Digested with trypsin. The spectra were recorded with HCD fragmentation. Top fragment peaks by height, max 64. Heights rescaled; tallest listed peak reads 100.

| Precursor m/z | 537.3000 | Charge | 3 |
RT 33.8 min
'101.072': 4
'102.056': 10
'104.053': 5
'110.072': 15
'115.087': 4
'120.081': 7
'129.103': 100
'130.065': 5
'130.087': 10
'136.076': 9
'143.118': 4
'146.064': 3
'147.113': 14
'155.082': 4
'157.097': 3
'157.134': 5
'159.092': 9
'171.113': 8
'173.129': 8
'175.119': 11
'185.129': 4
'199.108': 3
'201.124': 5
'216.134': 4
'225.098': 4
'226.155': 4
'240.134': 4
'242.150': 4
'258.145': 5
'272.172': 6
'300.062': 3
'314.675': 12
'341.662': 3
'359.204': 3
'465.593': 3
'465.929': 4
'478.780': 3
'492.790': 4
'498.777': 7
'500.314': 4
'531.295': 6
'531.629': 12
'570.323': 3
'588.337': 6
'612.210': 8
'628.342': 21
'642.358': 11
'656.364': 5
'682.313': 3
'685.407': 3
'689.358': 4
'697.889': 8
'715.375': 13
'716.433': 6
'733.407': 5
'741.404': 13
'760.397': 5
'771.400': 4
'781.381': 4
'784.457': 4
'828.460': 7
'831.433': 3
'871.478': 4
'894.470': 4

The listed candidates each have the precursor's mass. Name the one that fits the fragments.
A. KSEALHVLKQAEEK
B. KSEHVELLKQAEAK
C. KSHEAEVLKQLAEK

C - KSHEAEVLKQLAEK. The matched b and y ions number 4 for A, 4 for B and 10 for C.

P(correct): 99%
Peak assignments: 101.072 = immonium Q, 102.056 = immonium E, 110.072 = immonium H, 129.103 = y1-H2O, 130.087 = y1-NH3, 147.113 = y1, 199.108 = b2-NH3, 216.134 = b2, 258.145 = y2-H2O, 341.662 = b6²⁺, 465.593 = y12³⁺, 465.929 = y12³⁺ 13C, 531.295 = parent-H2O³⁺, 531.629 = parent-NH3³⁺, 570.323 = y5-H2O, 588.337 = y5, 682.313 = b6, 697.889 = y12²⁺, 716.433 = y6, 741.404 = y13²⁺, 781.381 = b7, 894.470 = b8